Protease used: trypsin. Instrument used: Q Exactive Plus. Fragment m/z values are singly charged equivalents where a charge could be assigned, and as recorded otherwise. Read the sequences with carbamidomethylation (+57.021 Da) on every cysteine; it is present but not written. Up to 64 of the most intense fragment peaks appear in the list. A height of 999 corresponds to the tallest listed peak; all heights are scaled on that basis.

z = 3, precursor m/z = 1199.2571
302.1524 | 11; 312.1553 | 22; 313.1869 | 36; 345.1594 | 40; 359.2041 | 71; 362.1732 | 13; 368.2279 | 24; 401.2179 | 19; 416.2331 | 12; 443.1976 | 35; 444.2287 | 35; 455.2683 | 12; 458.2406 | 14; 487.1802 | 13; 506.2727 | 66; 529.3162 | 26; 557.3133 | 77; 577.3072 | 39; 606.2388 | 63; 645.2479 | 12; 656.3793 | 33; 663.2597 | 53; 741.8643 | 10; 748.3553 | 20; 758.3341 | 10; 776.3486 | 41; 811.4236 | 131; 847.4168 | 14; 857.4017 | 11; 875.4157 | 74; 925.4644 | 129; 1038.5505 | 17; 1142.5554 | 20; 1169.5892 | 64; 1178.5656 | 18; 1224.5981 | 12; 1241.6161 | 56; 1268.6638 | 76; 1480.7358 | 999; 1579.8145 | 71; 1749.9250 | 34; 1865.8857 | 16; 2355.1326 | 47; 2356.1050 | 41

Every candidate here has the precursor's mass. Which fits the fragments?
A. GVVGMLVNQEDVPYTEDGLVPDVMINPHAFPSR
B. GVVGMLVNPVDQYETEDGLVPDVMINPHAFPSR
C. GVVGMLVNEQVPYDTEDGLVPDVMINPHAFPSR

A, namely GVVGMLVNQEDVPYTEDGLVPDVMINPHAFPSR. Matched b and y ions stand at 18 for A, 15 for B and 15 for C.

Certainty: 99%
Peak labels: 302.1524 (int. GML), 312.1553 (int. DVP), 313.1869 (b4), 359.2041 (y3), 362.1732 (int. PYT), 416.2331 (a5), 443.1976 (int. PDVM), 444.2287 (b5), 458.2406 (int. MLVN), 487.1802 (int. NQED), 506.2727 (y4), 529.3162 (a6), 557.3133 (b6), 577.3072 (y5), 606.2388 (int. PYTED), 656.3793 (b7), 663.2597 (int. PYTEDG), 811.4236 (y7), 925.4644 (y8), 1038.5505 (y9), 1142.5554 (b11), 1169.5892 (y10), 1224.5981 (b12-NH3), 1241.6161 (b12), 1268.6638 (y11), 1480.7358 (y13), 1579.8145 (y14), 1749.9250 (y16), 2355.1326 (y21)